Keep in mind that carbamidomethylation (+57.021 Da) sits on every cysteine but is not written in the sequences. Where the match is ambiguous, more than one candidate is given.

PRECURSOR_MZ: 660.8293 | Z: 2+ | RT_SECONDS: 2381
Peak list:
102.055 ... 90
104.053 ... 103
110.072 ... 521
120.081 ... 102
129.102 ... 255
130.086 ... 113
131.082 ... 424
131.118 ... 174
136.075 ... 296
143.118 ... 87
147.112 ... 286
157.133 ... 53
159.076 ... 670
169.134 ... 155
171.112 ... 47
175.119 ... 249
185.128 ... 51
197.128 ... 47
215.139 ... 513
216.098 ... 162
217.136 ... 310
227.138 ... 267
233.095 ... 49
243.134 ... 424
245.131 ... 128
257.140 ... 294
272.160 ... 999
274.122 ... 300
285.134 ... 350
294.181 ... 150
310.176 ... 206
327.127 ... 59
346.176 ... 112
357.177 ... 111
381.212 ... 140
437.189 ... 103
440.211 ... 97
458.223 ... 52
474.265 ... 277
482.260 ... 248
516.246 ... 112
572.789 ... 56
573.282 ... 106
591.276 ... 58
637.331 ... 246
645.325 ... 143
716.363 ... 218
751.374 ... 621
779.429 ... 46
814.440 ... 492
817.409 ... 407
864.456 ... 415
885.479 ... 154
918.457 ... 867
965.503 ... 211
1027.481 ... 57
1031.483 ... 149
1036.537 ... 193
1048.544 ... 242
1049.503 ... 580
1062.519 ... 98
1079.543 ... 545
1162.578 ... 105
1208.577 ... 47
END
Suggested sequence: SALMTTAYTAYK (confident)
PTMs: none | Chemical formula: C59H93N13O19S | Calculated monoisotopic mass: 1319.6431 Da | Error: +0.7 ppm | Share of listed intensity explained: 47% | Bonds covered: 10 of 11 | Observed mass: 1319.644 Da | Stretches of unproven order: S1-A2
Peak assignments:
104.053 immonium M
129.102 y1-H2O
130.086 y1-NH3
131.082 a2
136.075 immonium Y
147.112 y1
157.133 int AL-CO
159.076 b2
185.128 int AL
217.136 int LM-CO
233.095 int MT
245.131 int LM
272.160 b3
310.176 y2
346.176 int LMT
381.212 y3
482.260 y4
516.246 y9-H2O^2
572.789 y10-H2O^2
573.282 y10-NH3^2
645.325 y5
716.363 y6
817.409 y7
918.457 y8
1031.483 y9-H2O
1049.503 y9
1162.578 y10
Likely co-fragmented peptide: LCYAPISQVDR, charge 2, m/z 661.33; its peaks: y1 175.119, b2 274.122, b3 437.189, y7 814.440, y8 885.479, y9 1048.544, y10 1208.577

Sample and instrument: Enzyme used for proteolysis: trypsin. Spectra were acquired on Q Exactive HF.